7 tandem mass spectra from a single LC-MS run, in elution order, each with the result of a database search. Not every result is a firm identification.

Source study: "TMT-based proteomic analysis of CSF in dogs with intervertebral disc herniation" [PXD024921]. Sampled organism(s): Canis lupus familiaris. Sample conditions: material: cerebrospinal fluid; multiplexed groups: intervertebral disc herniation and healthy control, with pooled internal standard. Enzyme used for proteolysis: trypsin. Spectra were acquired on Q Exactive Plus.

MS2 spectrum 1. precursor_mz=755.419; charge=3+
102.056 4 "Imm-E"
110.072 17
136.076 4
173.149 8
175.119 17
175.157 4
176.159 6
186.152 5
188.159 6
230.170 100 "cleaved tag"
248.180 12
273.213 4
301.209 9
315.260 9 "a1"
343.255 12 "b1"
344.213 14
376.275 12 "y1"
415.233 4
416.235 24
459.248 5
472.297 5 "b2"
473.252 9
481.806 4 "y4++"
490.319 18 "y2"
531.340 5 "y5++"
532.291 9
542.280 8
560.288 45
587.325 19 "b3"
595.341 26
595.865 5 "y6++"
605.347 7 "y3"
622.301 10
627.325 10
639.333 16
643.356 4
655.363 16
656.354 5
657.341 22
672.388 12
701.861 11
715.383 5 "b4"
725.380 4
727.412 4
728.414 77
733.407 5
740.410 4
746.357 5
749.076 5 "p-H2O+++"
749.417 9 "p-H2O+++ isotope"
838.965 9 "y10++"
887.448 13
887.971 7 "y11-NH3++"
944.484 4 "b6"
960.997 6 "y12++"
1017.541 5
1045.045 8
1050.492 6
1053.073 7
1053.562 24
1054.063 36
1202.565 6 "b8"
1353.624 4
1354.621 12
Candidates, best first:
* (tmt)-IEDQTQEEVK(tmt)DNK(tmt) as its M+1 isotope: very high, 99%
Monoisotopic mass: 2262.2312 Da; From protein: Secretogranin-2 (SCG2, A0A8I3NTU0); Neutral mass: 2263.235 Da (M+1 peak); Residues whose order the peaks leave open: T5-Q6

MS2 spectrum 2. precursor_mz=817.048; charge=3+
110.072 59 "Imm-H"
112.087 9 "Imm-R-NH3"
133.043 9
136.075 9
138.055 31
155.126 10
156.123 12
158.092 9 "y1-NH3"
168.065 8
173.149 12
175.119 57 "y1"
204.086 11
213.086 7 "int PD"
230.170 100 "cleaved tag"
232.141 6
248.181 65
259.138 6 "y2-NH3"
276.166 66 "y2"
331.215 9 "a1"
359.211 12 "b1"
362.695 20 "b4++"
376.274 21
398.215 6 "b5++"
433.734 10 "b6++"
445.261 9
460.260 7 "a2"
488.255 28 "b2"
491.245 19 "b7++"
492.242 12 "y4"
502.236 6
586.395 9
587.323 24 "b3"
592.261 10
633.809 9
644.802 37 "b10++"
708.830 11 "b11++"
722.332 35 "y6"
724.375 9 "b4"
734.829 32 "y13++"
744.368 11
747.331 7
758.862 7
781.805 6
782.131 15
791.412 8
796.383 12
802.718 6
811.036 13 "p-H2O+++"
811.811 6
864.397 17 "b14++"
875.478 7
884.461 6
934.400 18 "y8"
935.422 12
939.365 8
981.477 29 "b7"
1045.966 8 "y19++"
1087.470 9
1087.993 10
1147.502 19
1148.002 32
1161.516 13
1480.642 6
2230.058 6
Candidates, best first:
* (tmt)-EEVHAADLGDQVPDTESETR, carrying a sodium ion in place of a proton (+21.982 Da) at an undetermined site: high, 90%
From protein: Complement C3 (C3, A0A8C0NYP3); Neutral mass: 2448.122 Da

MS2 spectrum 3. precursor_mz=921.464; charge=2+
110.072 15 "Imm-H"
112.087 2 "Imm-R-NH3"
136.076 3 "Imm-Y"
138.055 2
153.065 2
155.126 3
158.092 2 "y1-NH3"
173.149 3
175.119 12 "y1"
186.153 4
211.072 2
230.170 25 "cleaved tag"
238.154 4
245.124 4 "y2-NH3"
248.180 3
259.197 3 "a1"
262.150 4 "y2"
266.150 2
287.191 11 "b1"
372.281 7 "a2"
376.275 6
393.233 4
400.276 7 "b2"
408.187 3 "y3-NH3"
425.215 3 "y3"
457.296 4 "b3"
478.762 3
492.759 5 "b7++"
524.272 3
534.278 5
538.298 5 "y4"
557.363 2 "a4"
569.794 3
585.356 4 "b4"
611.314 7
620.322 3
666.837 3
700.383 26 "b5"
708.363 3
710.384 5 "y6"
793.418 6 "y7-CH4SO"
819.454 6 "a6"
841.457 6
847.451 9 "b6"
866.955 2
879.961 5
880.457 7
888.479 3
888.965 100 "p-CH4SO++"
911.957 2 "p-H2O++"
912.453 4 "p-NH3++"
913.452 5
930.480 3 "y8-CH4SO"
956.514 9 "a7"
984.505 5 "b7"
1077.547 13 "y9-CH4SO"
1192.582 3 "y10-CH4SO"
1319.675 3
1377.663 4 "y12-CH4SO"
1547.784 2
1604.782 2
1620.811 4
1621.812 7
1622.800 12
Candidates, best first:
* (tmt)-GLGQDFHM(ox)ATLYSR as its M+1 isotope: very high, 99%
Monoisotopic mass: 1839.9141 Da; Neutral mass: 1840.913 Da (M+1 peak); Residues whose order the peaks leave open: A9-T10

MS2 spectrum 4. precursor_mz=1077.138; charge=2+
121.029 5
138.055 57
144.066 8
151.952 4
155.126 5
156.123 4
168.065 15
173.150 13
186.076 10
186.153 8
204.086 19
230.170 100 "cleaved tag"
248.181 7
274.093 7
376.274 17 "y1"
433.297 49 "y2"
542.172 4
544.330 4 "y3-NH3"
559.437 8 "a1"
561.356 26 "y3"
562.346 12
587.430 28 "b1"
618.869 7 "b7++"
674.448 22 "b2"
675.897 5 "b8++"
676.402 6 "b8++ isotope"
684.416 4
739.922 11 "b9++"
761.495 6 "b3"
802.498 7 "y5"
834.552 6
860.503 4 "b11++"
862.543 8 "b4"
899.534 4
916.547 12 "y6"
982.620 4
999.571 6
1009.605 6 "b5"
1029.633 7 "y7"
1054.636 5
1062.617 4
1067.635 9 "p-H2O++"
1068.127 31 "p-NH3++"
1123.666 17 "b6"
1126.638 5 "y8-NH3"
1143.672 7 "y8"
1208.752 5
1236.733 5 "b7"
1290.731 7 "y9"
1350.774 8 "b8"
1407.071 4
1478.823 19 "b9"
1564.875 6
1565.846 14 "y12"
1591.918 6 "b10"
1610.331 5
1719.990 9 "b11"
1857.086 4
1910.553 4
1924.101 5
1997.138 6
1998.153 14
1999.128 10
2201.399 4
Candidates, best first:
* (tmt)-K(tmt)SSTFNLNQLQGK(tmt) as its M+1 isotope: very high, 99%
Monoisotopic mass: 2151.2620 Da; Neutral mass: 2152.261 Da (M+1 peak); Residues whose order the peaks leave open: none

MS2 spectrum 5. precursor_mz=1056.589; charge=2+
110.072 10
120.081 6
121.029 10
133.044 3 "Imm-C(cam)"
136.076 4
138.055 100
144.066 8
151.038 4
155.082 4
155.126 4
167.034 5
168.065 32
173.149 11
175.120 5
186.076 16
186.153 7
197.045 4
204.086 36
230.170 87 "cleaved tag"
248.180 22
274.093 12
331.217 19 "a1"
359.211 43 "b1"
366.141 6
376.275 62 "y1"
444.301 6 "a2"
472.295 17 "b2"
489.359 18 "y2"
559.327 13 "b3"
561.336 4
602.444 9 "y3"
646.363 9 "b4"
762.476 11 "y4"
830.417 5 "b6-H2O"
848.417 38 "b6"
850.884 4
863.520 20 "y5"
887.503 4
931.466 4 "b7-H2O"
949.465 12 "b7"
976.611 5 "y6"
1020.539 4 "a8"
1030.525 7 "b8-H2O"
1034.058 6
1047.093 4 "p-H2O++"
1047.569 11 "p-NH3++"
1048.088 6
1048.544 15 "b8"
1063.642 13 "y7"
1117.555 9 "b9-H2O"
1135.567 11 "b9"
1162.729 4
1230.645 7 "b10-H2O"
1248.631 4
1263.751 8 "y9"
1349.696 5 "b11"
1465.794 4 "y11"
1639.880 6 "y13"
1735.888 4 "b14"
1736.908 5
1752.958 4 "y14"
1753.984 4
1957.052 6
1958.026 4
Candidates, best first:
* (tmt)-ELSSSDTVSITC(cam)LIK(tmt) as its M+1 isotope: very high, 99%
Monoisotopic mass: 2110.1597 Da; Neutral mass: 2111.163 Da (M+1 peak); Residues whose order the peaks leave open: S5-D6

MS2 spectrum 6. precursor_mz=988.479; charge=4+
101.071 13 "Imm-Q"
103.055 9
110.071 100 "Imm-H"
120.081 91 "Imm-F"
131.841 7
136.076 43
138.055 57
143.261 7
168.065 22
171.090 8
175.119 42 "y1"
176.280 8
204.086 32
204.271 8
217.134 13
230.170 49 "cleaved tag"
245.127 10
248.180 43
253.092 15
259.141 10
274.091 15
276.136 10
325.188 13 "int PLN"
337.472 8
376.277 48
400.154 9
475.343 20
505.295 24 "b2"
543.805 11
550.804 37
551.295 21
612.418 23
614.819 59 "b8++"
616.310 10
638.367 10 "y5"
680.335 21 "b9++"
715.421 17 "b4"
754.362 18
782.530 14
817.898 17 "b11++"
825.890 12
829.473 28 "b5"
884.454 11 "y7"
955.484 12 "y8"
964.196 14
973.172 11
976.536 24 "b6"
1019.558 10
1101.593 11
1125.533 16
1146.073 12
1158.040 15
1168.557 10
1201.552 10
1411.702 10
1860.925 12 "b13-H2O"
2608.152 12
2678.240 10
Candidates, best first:
* (tmt)-FQPLNFHDMFQPFFDM(ox)IHQAQQAMDVNLHR as its M+3 isotope: low, 60%
* (tmt)-FQPLNFHDMFQPFFDMIHQAQQAM(ox)DVNLHR as its M+3 isotope: very low, 15%
* (tmt)-FQPLNFHDMFQP(ox)FFDMIHQAQQAMDVNLHR as its M+3 isotope: very low, 5%
Neutral mass: 3949.887 Da (M+3 peak)

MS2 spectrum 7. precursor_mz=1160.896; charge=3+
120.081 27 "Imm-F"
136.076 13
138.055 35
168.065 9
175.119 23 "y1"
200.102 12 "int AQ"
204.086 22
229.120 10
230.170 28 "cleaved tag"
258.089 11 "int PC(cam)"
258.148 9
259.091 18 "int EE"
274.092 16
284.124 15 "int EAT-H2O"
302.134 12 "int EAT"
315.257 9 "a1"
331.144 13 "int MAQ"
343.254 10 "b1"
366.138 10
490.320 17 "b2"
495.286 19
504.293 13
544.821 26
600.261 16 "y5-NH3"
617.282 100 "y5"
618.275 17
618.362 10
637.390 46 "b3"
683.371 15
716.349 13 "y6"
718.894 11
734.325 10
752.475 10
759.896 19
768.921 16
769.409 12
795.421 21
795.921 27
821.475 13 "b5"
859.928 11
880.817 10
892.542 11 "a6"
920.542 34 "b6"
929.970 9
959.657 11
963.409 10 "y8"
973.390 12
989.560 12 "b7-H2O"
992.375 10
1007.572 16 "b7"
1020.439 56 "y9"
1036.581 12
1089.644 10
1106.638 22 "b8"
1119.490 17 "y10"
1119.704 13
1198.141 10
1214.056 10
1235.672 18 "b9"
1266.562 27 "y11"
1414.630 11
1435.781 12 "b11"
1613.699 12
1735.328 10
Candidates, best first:
* (tmt)-IFFPSVSVEEATAEMAQFFVGSC(cam)VPC(cam)ANR as its M+1 isotope: high, 95%
Monoisotopic mass: 3478.6563 Da; Neutral mass: 3479.666 Da (M+1 peak); Residues whose order the peaks leave open: P4-S5, E10-A11, T12-F18, S22-C23, P25-N28